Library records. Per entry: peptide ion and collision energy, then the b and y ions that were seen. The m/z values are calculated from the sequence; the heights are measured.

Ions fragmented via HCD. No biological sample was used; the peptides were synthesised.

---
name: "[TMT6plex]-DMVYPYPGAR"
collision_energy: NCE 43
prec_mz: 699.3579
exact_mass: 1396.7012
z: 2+
mass: [175.119,246.156,303.178,345.197,400.230,476.238,563.294,575.306,660.346,738.369,823.410,835.422,1053.519]
intensity: [95,5,3,100,42,89,5,91,27,54,11,5,16]
label: ["y1","y2","y3","b1","y4","b2","y5","b3","y6","b4","y7","b5","y9"]

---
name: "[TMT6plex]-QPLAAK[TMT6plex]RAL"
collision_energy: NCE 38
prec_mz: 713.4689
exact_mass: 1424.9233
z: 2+
mass: [358.229,455.282,534.352,534.858,568.366,612.403,639.403,647.922,716.498,787.535,858.572,971.656,1067.698,1068.709]
intensity: [100,3,2,31,3,13,7,8,3,4,6,5,5,93]
label: ["b1","b2","b6²⁺","y8²⁺","b3","b7²⁺","b4","b8²⁺","y4","y5","y6","y7","b6","y8"]

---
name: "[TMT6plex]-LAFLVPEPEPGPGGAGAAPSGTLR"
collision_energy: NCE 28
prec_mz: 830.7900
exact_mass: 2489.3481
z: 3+
mass: [175.119,343.254,414.291,556.296,561.360,584.807,630.357,633.333,674.444,701.394,746.381,773.512,829.453,859.429,900.490,957.511,999.608,1014.533,1111.585,1168.607,1225.703,1265.660,1379.777,1491.755]
intensity: [1,1,2,15,5,5,11,100,18,6,14,55,11,9,3,4,16,2,4,3,18,12,2,2]
label: ["y1","b1","b2","y13²⁺","b3","y14²⁺","y6","y15²⁺","b4","y7","y17²⁺","b5","y9","y19²⁺","y10","y11","b7","y12","y13","y14","b9","y15","b11","y17"]

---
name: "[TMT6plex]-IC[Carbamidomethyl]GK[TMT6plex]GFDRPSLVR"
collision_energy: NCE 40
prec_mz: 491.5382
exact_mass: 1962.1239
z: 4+
mass: [175.119,274.187,286.182,343.254,364.232,387.271,421.746,459.286,464.932,468.616,474.303,487.623,487.797,495.280,497.283,503.285,523.791,526.294,540.966,560.306,561.331,563.989,571.356,597.011,618.844,696.895,727.457,745.421,788.937,810.946,845.479,1236.681]
intensity: [99,10,10,20,38,12,1,20,10,1,38,4,34,2,2,11,6,11,12,5,12,6,100,14,42,3,8,5,4,3,2,1]
label: ["y1","y2","y5²⁺","b1","y6²⁺","y3","y7²⁺","b4²⁺","b8³⁺","y10³⁺","y4","y11³⁺","b5²⁺","y8²⁺","b9³⁺","b2","y9²⁺","b10³⁺","y12³⁺","b3","b6²⁺","b11³⁺","y5","b12³⁺","b7²⁺","b8²⁺","y6","b9²⁺","b10²⁺","y12²⁺","b11²⁺","b7"]

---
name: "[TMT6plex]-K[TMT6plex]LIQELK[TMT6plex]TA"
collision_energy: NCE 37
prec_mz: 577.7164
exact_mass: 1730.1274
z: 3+
mass: [191.103,294.218,350.760,407.302,471.331,535.852,548.361,587.428,592.394,661.445,700.512,790.487,813.596,918.546,1031.630,1070.697,1144.714,1183.781]
intensity: [4,33,88,100,62,92,67,17,38,29,8,25,8,38,12,8,8,4]
label: ["y2","b1²⁺","b2²⁺","b3²⁺","b4²⁺","b5²⁺","y3","b1","b6²⁺","y4","b2","y5","b3","y6","y7","b5","y8","b6"]

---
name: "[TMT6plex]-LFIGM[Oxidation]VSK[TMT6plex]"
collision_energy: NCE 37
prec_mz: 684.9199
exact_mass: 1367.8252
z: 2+
mass: [343.254,376.276,463.308,490.323,562.376,603.407,660.428,709.412,766.433,807.464,879.517,906.532,993.564,1026.586]
intensity: [100,33,46,97,26,55,27,2,17,8,8,3,4,11]
label: ["b1","y1","y2","b2","y3","b3","b4","y4","y5","b5","y6","b6","b7","y7"]

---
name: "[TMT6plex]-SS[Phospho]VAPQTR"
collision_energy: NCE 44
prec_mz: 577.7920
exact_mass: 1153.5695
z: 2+
mass: [175.119,276.167,317.202,404.225,501.278,572.315,654.306,671.383]
intensity: [100,10,36,20,50,28,24,29]
label: ["y1","y2","b1","y3","y4","y5","b4","y6"]